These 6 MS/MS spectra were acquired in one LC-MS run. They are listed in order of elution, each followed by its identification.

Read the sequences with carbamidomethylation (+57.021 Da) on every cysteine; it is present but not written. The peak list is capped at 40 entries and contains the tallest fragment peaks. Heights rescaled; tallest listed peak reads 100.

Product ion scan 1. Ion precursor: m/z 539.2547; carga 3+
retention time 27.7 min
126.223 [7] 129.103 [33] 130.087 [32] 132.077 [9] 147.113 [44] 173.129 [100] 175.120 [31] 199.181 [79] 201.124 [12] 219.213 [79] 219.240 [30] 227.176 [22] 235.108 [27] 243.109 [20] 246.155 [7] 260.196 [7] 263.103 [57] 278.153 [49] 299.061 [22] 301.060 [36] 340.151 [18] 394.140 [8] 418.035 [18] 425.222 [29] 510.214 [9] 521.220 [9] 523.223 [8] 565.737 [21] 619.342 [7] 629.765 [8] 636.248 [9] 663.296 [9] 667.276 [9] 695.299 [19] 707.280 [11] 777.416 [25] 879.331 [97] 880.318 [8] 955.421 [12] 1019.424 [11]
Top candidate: LINQQSGAHTEM[Oxidation]DR, high, 90%
Ions assigned: y1 = 175.120 | a2 = 199.181 | b2 = 227.176 | y9++ = 510.214 | y10-NH3++ = 565.737 | y11-NH3++ = 629.765 | y12-CH4SO++ = 663.296 | y5 = 667.276 | y12++ = 695.299 | y9-CH4SO = 955.421 | y9 = 1019.424

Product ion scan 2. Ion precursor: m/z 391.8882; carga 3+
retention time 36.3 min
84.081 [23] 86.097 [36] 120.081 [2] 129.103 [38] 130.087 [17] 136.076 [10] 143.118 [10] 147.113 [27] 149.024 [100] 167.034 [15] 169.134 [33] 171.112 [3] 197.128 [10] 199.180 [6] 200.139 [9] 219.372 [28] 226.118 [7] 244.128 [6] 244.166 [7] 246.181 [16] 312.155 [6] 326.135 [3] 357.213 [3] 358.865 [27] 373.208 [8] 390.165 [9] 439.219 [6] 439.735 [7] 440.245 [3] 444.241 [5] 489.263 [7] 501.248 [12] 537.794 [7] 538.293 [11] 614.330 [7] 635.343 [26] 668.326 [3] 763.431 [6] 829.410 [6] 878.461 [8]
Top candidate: VPVDKPYEVK, very high, 99%
Ions assigned: K-NH3 immonium = 84.081 | y1-H2O = 129.103 | y1-NH3 = 130.087 | Y immonium = 136.076 | y1 = 147.113 | a2 = 169.134 | b2 = 197.128 | y2 = 246.181 | int. PVD = 312.155 | y3-H2O = 357.213 | y9+++ = 358.865 | int. PYE = 390.165 | y7++ = 439.735 | y8++ = 489.263 | y9++ = 537.794 | y4 = 538.293 | y5 = 635.343 | y6 = 763.431 | y7 = 878.461

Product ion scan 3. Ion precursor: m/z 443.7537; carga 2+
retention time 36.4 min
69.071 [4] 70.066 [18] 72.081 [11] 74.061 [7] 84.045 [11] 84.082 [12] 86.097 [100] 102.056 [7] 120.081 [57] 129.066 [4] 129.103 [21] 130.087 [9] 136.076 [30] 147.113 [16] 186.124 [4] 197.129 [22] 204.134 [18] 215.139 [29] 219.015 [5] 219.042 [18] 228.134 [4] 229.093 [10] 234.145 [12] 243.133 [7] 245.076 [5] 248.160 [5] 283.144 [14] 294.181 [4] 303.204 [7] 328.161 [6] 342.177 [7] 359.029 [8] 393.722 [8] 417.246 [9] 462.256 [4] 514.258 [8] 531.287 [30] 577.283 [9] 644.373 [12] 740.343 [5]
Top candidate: ELINNVGK, very high, 99%
Ions assigned: V immonium = 72.081 | E-H2O immonium = 84.045 | K-NH3 immonium = 84.082 | L/I immonium = 86.097 | a1 = 102.056 | y1-H2O = 129.103 | y1-NH3 = 130.087 | y1 = 147.113 | y2-H2O = 186.124 | y2 = 204.134 | a2 = 215.139 | int. IN = 228.134 | int. NN = 229.093 | b2 = 243.133 | y3 = 303.204 | int. NNV = 328.161 | int. INN = 342.177 | y4 = 417.246 | y5-NH3 = 514.258 | y5 = 531.287 | y6 = 644.373

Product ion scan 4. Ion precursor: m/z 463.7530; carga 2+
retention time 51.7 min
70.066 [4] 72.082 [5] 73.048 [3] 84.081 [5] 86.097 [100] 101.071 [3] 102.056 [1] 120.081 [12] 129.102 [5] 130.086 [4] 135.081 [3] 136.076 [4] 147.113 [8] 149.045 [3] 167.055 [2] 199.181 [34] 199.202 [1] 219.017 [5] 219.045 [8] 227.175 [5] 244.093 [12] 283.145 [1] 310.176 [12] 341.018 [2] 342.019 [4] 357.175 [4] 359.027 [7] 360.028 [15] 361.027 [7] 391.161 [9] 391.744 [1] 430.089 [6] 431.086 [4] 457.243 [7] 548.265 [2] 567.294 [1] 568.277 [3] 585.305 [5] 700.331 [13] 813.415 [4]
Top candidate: LLDQFYK, very high, 99%
Ions assigned: K-NH3 immonium = 84.081 | L/I immonium = 86.097 | Q immonium = 101.071 | F immonium = 120.081 | y1-H2O = 129.102 | y1-NH3 = 130.086 | Y immonium = 136.076 | y1 = 147.113 | a2 = 199.181 | b2 = 227.175 | int. DQ = 244.093 | y2 = 310.176 | int. LDQ = 357.175 | int. DQF = 391.161 | y3 = 457.243 | y4-H2O = 567.294 | y4-NH3 = 568.277 | y4 = 585.305 | y5 = 700.331 | y6 = 813.415

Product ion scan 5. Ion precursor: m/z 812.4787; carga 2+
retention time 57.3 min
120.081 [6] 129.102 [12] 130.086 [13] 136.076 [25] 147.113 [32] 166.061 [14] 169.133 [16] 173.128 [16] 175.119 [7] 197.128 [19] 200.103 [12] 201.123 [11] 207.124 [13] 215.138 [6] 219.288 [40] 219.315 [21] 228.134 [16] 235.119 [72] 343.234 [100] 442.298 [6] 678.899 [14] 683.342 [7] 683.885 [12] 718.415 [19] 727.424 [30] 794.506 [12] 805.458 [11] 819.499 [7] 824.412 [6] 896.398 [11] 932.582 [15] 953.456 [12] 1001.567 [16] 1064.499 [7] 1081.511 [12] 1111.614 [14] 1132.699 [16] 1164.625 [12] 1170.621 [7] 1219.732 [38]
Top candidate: VAPHSSIILTYVPVK, very high, 99%
Ions assigned: y1-H2O = 129.102 | y1-NH3 = 130.086 | Y immonium = 136.076 | y1 = 147.113 | int. VP-CO = 169.133 | int. SI-CO = 173.128 | int. VP = 197.128 | int. SI = 201.123 | int. PH-CO = 207.124 | int. LT = 215.138 | int. PH = 235.119 | y3 = 343.234 | y4 = 442.298 | y12++ = 678.899 | y13-H2O++ = 718.415 | y13++ = 727.424 | b8 = 805.458 | y7 = 819.499 | y8 = 932.582 | y10 = 1132.699 | y11 = 1219.732

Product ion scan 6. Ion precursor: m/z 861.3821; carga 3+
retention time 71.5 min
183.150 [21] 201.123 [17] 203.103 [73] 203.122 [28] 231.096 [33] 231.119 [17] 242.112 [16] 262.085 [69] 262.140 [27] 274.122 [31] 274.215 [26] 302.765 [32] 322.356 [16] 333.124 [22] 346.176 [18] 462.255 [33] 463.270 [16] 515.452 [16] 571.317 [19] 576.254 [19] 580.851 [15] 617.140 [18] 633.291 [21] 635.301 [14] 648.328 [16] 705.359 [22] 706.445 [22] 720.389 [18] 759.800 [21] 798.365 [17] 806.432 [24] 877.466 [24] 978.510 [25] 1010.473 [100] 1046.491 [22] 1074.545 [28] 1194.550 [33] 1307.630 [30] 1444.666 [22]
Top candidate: TENM[Oxidation]APWYEHICSELGWTVDK, high, 90%
Ions assigned: a2 = 203.103 | b2 = 231.096 | y2 = 262.140 | int. NM[Oxidation]A = 333.124 | y4 = 462.255 | y5 = 648.328 | y6 = 705.359 | y16++ = 1010.473 | y10 = 1194.550 | y11 = 1307.630 | y12 = 1444.666

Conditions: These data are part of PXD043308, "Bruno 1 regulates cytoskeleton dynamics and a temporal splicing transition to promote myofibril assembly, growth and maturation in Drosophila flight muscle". Sample species: Drosophila melanogaster. The protease here was trypsin. Which instrument and fragmentation? Q Exactive HF and HCD.